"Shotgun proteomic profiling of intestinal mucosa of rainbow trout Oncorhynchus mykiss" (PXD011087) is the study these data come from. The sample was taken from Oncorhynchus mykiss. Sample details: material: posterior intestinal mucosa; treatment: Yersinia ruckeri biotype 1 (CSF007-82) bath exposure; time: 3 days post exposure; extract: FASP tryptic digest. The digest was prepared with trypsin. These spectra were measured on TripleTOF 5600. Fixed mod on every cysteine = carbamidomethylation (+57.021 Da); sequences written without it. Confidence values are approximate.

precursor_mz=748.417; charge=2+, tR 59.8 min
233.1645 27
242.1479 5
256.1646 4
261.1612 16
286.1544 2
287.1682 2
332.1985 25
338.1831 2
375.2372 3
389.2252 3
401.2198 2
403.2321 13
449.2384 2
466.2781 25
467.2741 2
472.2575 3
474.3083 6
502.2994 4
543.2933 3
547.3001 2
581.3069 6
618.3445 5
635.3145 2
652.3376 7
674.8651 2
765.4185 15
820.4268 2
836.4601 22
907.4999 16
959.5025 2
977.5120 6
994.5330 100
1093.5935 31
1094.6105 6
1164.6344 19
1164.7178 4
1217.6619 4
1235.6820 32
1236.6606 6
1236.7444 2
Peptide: FLAAVSAALADKYR, 99%
Mods: none; Chemical formula: C69H110N18O19; Monoisotopic mass: 1494.8195 Da; Intensity explained: 90%; Bond coverage: 11 of 13; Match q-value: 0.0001; Measured neutral mass: 1494.819 Da
Peak labels:
233.1645 27 a(2)
242.1479 5 int. AAV
256.1646 4 int. LAA
261.1612 16 b(2)
286.1544 2 ?
287.1682 2 ?
332.1985 25 b(3)
338.1831 2 y(2)
375.2372 3 a(4)
389.2252 3 ?
401.2198 2 ?
403.2321 13 b(4)
449.2384 2 ?
466.2781 25 y(3)
467.2741 2 ?
472.2575 3 ?
474.3083 6 a(5)
502.2994 4 b(5)
543.2933 3 ?
547.3001 2 y(10)(2+)
581.3069 6 y(4)
618.3445 5 y(12)(2+)
635.3145 2 y(5)-NH3
652.3376 7 y(5)
674.8651 2 ?
765.4185 15 y(6)
820.4268 2 ?
836.4601 22 y(7)
907.4999 16 y(8)
959.5025 2 ?
977.5120 6 y(9)-NH3
994.5330 100 y(9)
1093.5935 31 y(10)
1094.6105 6 ?
1164.6344 19 y(11)
1164.7178 4 ?
1217.6619 4 y(12)-H2O
1235.6820 32 y(12)
1236.6606 6 ?
1236.7444 2 ?